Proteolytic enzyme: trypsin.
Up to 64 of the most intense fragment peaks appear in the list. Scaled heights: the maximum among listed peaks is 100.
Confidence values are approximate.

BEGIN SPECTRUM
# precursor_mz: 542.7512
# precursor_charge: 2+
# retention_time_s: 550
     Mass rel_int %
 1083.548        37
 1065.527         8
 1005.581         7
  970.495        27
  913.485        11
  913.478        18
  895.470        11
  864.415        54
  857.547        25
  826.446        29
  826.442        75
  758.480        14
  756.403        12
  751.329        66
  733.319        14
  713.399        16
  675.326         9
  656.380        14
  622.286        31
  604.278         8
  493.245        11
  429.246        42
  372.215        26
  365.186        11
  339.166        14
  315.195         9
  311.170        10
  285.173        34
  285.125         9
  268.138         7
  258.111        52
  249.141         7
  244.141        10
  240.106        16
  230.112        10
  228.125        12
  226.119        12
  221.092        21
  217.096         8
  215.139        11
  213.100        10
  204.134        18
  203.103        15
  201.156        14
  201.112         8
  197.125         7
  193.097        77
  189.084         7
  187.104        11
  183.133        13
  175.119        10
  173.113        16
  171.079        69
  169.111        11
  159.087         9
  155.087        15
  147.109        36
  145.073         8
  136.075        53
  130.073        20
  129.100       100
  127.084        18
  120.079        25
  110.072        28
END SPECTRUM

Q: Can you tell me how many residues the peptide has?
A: It has 9 residues.

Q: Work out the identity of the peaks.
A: [(365.186, "y3"), (493.245, "y4"), (622.286, "y5"), (751.329, "y6"), (864.415, "y7"), (221.092, "b2"), (604.278, "y5-H2O"), (733.319, "y6-H2O"), (193.097, "a2"), (136.075, "imm(Y)")]

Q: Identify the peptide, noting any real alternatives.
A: GYLEEQSMK
Certainty: very high, 99%

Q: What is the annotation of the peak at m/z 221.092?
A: For m/z 221.092, the assignment is b2: the first 2 residues (GY), charge 1+.

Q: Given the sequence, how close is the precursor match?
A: Calc. m/z 542.7526, error -2.6 ppm.

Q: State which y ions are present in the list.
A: y3, y4, y5, y6 and y7.